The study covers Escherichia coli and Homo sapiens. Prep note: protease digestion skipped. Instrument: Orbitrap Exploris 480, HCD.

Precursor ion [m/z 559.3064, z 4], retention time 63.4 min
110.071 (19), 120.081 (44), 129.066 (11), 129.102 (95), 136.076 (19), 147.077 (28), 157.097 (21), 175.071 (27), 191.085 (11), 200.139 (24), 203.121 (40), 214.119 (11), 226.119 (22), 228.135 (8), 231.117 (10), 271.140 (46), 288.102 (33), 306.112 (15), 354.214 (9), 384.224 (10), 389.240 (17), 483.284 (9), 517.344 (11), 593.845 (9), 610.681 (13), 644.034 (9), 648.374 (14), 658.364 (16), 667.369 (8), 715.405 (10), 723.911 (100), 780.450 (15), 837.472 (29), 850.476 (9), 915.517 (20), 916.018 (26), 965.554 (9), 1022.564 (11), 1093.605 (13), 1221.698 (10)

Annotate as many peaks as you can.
[(389.24, "y3"), (648.37, "y5"), (965.55, "y8"), (483.28, "y8++"), (1022.56, "y9"), (1093.61, "y10"), (1221.70, "y11"), (723.91, "y13++"), (780.45, "y14++"), (837.47, "y15++"), (915.52, "y17++"), (610.68, "y17+++"), (175.07, "b2"), (306.11, "b3"), (715.41, "y13-NH3++"), (288.10, "b3-H2O"), (147.08, "a2"), (129.07, "internal-AG"), (129.10, "internal-VG-CO"), (157.10, "internal-VG"), (200.14, "internal-KA"), (203.12, "internal-MV-CO"), (214.12, "internal-VN"), (226.12, "internal-PQ"), (228.14, "internal-NL"), (231.12, "internal-MV"), (271.14, "internal-GVN"), (354.21, "internal-PQK"), (384.22, "internal-GVNL"), (120.08, "Imm-F"), (916.02, "y17++ M+1")]

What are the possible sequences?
{"SSMVGVNLPQKAGGFLMKKEL": "99%"}

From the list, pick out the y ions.
y3, y5, y8, y9, y10, y11, y13, y14, y15 and y17.

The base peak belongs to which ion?
m/z: 723.911 | Ion: y13++ | Description: the last 13 residues (PQKAGGFLMKKEL), charge 2+

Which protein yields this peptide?
Phosphoglycerate kinase 1 (PGK1, P00558, Homo sapiens), residues 174 to 194.

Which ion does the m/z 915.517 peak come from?
m/z: 915.517 | Ion: y17++ | Description: the last 17 residues (GVNLPQKAGGFLMKKEL), charge 2+